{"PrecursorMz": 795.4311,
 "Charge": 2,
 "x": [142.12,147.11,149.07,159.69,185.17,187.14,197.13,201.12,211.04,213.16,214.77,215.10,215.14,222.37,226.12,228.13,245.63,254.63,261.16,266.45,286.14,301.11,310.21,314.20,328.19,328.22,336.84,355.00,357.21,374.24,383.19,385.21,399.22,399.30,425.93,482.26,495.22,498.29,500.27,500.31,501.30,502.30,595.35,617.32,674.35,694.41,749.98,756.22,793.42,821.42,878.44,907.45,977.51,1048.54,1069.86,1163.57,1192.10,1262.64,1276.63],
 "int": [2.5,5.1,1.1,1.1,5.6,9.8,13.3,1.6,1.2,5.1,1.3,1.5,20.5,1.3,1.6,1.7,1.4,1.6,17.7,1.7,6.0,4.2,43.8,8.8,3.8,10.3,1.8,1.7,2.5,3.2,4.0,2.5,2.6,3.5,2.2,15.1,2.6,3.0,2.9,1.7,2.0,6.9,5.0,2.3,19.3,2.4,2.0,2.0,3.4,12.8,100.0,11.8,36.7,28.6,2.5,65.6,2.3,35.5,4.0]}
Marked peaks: 147.11 y1+, 185.17 internal IV-CO, 187.14 a2+, 197.13 b2-H2O+, 213.16 internal IV, 215.10 internal VD, 215.14 b2+, 228.13 internal IN, 261.16 y2+, 286.14 internal VDA, 301.11 internal GDQ, 310.21 b3-H2O+, 328.19 internal IVD, 328.22 b3+, 357.21 y3-NH3+, 374.24 y3+, 385.21 internal VDAV, 399.22 internal IVDA, 502.30 y4+, 595.35 b6-H2O+, 617.32 y5+, 674.35 y6+, 694.41 b7-H2O+, 821.42 y7+, 878.44 y8+, 977.51 y9+, 1048.54 y10+, 1163.57 y11+, 1262.64 y12+
Interpretation: LTIVDAVGFGDQINK
Probability: 99%
Could also be: none
PTMs: none
Molecular formula: C71H116N18O23
Matched intensity: 84%
Backbone bonds with an ion: 13 of 14
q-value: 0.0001
Species: Mus musculus
Measured neutral mass: 1588.848 Da

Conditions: The analysed material came from Mus musculus. Desthiobiotinylated in vitro transcribed RNA probes on streptavidin beads incubated with differentiated CAD or N2a cell lysate; eluates TCA-precipitated, microwave-assisted trypsin digestion; nanoAcquity UPLC with Q Exactive, HCD; MaxQuant label-free. Sample conditions: material: RNA pull-down eluate from differentiated neuronal cell lysate; extract: desthiobiotinylated RNA affinity purification. The digestion used trypsin. The experiment used Q Exactive HF as its mass spectrometer. Fragment m/z values are singly charged equivalents where a charge could be assigned, and as recorded otherwise.